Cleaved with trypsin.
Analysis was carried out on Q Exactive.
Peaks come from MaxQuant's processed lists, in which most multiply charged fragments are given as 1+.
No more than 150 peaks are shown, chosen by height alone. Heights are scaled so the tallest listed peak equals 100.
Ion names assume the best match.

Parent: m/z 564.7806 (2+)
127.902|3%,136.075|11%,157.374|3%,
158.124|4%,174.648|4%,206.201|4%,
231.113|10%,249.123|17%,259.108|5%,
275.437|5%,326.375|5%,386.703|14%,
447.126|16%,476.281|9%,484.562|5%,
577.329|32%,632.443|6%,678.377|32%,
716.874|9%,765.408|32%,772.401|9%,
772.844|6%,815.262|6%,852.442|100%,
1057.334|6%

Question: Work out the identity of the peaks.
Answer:
m/z 476.281: y4
m/z 577.329: y5 +T
m/z 678.377: y6 +T
m/z 765.408: y7 +S
m/z 852.442: y8 +S
m/z 259.108: b2-H2O
m/z 249.123: a2

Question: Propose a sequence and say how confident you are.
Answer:
1) EFSSTTTLSR (high)